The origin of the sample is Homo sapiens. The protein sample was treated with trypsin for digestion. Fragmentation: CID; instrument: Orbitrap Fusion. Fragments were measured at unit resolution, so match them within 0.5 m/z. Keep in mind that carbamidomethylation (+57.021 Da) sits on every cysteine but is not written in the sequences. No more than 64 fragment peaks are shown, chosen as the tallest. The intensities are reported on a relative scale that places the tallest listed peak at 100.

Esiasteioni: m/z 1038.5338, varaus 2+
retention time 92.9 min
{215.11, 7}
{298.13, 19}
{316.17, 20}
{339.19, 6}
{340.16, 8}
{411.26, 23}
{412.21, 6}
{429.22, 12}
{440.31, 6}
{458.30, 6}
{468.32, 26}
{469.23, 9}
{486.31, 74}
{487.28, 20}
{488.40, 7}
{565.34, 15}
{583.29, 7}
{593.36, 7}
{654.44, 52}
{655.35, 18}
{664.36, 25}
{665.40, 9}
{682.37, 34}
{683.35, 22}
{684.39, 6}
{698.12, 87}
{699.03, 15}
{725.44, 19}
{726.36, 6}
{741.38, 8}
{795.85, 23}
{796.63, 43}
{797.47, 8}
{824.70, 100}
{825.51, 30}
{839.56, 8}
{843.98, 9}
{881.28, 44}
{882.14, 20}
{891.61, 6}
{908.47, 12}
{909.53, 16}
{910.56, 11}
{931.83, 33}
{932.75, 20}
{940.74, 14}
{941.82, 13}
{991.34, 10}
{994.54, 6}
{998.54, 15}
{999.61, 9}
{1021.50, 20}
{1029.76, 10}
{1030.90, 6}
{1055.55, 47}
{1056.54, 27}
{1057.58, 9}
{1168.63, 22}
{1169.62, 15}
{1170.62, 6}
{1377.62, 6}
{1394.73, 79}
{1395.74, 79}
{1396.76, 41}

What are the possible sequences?
DVTLGPVPEIGGSEAPAPQNK
Confidence: very high, 99%

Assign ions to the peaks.
* 215.11 = b2+
* 298.13 = b3-H2O+
* 316.17 = b3+
* 411.26 = b4-H2O+
* 429.22 = b4+
* 458.30 = a5+
* 468.32 = b5-H2O+ or y4-H2O+
* 486.31 = y4+ or b5+
* 565.34 = b6-H2O+
* 583.29 = b6+
* 654.44 = y6+
* 655.35 = y6+ M+1
* 664.36 = b7-H2O+
* 665.40 = b7-H2O+ M+1
* 682.37 = b7+
* 698.12 = y14++
* 725.44 = y7+
* 726.36 = y7+ M+1
* 795.85 = y16++
* 824.70 = y17++
* 881.28 = y18++
* 908.47 = b9+
* 931.83 = y19++
* 998.54 = y10+
* 999.61 = y10+ M+1
* 1021.50 = b10+
* 1029.76 = parent-H2O++
* 1055.55 = y11+
* 1056.54 = y11+ M+1
* 1168.63 = y12+
* 1169.62 = y12+ M+1
* 1377.62 = y14-NH3+
* 1394.73 = y14+
* 1395.74 = y14+ M+1

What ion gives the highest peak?
m/z 824.70 is due to y17++, that is, the last 17 residues (GPVPEIGGSEAPAPQNK), charge 2+.

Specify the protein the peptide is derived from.
Probable rRNA-processing protein EBP2 (EBNA1BP2, Q99848), residues 71 to 91.